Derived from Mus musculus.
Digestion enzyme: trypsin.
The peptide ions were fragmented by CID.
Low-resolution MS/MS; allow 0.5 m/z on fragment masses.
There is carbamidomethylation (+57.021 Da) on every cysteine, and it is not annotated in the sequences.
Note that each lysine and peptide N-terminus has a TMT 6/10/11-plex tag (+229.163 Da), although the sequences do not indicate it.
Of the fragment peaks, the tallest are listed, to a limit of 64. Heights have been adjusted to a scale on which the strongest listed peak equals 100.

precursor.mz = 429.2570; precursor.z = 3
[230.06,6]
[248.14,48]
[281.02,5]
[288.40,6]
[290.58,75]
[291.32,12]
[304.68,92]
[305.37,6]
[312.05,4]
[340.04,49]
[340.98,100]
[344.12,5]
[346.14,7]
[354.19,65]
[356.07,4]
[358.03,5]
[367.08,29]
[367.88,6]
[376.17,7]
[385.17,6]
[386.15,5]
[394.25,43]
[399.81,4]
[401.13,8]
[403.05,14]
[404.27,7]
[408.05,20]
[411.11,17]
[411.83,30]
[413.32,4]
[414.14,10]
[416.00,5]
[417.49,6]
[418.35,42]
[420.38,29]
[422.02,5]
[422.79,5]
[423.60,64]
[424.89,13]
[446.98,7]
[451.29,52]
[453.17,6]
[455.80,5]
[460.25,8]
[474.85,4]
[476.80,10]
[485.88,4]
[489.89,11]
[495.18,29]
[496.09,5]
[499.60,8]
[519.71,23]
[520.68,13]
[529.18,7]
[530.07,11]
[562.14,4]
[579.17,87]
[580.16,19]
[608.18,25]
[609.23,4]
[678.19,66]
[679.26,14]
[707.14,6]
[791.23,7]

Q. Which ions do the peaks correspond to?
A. 248.14 = b2++ | 290.58 = y4++ | 304.68 = b3++ | 340.04 = y5++ | 354.19 = b4++ | 367.08 = b1 | 367.88 = b1 13C | 418.35 = b5++ | 460.25 = y7++ | 495.18 = b2 | 496.09 = b2 13C | 499.60 = b6++ | 579.17 = y4 | 580.16 = y4 13C | 608.18 = b3 | 609.23 = b3 13C | 678.19 = y5 | 679.26 = y5 13C

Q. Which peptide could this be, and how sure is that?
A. HQIVQYLR
ID confidence: very strong